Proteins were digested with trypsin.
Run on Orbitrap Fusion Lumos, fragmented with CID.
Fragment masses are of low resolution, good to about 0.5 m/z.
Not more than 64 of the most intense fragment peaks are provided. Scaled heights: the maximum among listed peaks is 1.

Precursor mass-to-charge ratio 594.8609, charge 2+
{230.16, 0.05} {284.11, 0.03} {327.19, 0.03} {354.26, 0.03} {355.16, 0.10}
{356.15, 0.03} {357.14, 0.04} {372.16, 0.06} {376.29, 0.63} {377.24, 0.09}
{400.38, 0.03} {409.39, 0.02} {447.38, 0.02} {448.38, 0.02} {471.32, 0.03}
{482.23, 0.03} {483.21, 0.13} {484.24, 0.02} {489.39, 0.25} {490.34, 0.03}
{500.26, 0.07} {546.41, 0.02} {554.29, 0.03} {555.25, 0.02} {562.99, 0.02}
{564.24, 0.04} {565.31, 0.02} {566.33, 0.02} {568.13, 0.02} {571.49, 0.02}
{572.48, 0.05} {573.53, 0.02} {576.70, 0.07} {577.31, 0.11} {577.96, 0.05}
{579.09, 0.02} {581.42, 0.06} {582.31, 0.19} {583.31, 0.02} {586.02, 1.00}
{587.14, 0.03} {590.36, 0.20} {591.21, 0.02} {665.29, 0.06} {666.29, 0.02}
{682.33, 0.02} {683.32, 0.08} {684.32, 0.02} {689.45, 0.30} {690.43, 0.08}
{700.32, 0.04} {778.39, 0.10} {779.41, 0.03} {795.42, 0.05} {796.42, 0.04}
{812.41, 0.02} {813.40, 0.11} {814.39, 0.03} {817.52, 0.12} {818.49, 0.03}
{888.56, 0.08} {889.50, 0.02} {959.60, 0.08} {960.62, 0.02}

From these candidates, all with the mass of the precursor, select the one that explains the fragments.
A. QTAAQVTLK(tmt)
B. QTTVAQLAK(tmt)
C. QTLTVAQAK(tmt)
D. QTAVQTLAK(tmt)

A fits best. b and y ions matched: 13 for A, 5 for B, 5 for C and 7 for D.

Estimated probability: 0.99
Peak labels: 376.29 -> y1, 489.39 -> y2, 590.36 -> y3, 689.45 -> y4, 817.52 -> y5, 888.56 -> y6, 959.60 -> y7, 230.16 -> b2, 372.16 -> b4, 500.26 -> b5, 700.32 -> b7, 813.40 -> b8, 572.48 -> y3-H2O, 284.11 -> b3-NH3, 354.26 -> b4-H2O, 355.16 -> b4-NH3, 482.23 -> b5-H2O, 483.21 -> b5-NH3, 582.31 -> b6-NH3, 682.33 -> b7-H2O, 683.32 -> b7-NH3, 795.42 -> b8-H2O, 586.02 -> precursor-H2O^2, 356.15 -> b4-NH3 13C, 377.24 -> y1 13C, 484.24 -> b5-NH3 13C, 490.34 -> y2 13C, 573.53 -> y3-H2O 13C, 583.31 -> b6-NH3 13C, 591.21 -> y3 13C, 684.32 -> b7-NH3 13C, 690.43 -> y4 13C, 814.39 -> b8 13C, 818.49 -> y5 13C, 889.50 -> y6 13C, 960.62 -> y7 13C